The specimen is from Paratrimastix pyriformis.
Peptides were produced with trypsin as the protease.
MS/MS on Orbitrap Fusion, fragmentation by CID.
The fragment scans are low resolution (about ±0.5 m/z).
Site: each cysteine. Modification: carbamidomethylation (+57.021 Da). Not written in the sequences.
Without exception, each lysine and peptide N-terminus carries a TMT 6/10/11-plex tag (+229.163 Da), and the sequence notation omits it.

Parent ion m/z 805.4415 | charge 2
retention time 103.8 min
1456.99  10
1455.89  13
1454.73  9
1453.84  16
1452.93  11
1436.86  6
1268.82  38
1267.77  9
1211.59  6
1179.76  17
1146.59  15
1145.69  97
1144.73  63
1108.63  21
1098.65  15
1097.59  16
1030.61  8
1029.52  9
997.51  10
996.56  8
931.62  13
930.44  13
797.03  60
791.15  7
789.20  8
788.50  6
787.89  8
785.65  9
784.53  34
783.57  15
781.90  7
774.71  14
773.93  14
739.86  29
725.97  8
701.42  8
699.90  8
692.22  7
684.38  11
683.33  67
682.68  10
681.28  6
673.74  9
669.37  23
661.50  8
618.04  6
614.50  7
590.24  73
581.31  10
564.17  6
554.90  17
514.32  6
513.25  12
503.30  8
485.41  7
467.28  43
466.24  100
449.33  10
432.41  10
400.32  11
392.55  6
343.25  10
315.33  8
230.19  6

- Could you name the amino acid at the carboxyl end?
  R (arginine).

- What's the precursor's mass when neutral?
  First m/z − 1.00728, then × 2: 1608.868 Da.

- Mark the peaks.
  315.33 is a1, 343.25 is b1, 400.32 is b2, 449.33 is y4-NH3, 466.24 is y4, 467.28 is y4 isotope, 485.41 is a3, 513.25 is b3, 564.17 is y5-NH3, 581.31 is y5, 614.50 is b4, 683.33 is b5-H2O, 684.38 is b5-H2O isotope, 701.42 is b5, 784.53 is b6-H2O, 785.65 is b6-H2O isotope, 930.44 is b7, 996.56 is y9, 1029.52 is b8, 1097.59 is y10, 1144.73 is b9, 1267.77 is y12

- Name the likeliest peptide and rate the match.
  LGLTSTQVDFGSR, almost certain, 99%

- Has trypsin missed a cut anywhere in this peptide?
  No.